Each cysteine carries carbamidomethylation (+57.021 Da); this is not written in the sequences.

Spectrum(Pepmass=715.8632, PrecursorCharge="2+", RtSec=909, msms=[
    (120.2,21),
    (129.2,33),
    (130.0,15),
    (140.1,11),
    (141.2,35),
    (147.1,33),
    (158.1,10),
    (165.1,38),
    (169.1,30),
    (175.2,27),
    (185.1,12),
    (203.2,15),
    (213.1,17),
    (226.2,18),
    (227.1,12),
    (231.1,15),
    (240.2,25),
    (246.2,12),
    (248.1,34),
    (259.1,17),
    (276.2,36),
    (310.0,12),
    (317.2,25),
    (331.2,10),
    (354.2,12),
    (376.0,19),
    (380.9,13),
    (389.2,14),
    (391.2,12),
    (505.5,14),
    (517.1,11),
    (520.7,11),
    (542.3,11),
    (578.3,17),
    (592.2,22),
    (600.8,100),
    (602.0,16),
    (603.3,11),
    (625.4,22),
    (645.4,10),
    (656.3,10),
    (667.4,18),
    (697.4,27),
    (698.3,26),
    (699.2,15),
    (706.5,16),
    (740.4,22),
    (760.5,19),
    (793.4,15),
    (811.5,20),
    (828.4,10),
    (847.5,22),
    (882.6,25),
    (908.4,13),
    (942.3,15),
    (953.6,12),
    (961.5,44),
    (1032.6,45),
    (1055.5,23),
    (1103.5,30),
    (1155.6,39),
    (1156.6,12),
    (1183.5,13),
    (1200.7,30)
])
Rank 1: ETPAANSDQTVAVK
Certainty: 99%
Lower-ranked matches: nothing close
Theoretical neutral mass: 1429.7049 Da
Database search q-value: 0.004
Organism: Sus scrofa
Peptide ends: one end was not made by the enzyme
Fragment ions:
  147.1 y1+
  246.2 y2+
  317.2 y3+
  645.4 y6+
  760.5 y7+
  380.9 y7++
  847.5 y8+
  961.5 y9+
  1032.6 y10+
  1103.5 y11+
  1200.7 y12+
  600.8 y12++
  231.1 b2+
  129.2 y1-H2O+
  213.1 b2-H2O+
  203.2 a2+

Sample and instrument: The sample derives from Sus scrofa domesticus. Sample details: strain: Duroc; material: seminal plasma extracellular vesicles; method: nano-LC C18, Orbitrap Fusion Lumos, positive mode, data-dependent acquisition. The peptides result from digestion with trypsin. For these spectra the fragmentation method was HCD. Fragment m/z values are accurate only to about 0.5.